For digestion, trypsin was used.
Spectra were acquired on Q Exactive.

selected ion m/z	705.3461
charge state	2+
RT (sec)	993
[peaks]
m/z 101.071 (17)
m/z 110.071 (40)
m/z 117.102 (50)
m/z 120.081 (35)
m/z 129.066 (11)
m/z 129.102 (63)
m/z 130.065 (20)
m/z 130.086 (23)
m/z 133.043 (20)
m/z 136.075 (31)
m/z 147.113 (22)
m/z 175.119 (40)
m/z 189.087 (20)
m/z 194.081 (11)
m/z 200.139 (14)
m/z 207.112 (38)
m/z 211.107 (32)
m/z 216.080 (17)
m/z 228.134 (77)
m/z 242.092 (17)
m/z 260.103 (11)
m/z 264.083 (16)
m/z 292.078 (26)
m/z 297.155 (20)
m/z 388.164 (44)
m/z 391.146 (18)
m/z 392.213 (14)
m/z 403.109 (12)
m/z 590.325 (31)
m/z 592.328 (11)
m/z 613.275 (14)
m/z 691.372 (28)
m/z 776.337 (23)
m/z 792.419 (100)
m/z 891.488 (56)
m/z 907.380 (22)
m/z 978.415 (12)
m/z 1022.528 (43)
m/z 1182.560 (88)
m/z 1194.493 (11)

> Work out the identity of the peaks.
Q immonium at 101.071 | C(cam) immonium at 133.043 | y1 at 175.119 | TS internal at 189.087 | a2 at 200.139 | b2-NH3 at 211.107 | b2 at 228.134 | C(+57.02)M-CO internal at 264.083 | C(+57.02)M internal at 292.078 | b3 at 388.164 | C(+57.02)MV internal at 391.146 | y6 at 590.325 | y7 at 691.372 | y8 at 792.419 | y9 at 891.488 | y10 at 1022.528 | y11 at 1182.560

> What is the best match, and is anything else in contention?
#1 VQC(+57.02)MVTTGGTSLR (confidence 99%)

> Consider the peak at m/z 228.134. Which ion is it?
Ion: b2. m/z: 228.134. Corresponds to the first 2 residues (VQ), charge 1+.

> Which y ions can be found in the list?
y1, y6, y7, y8, y9, y10 and y11.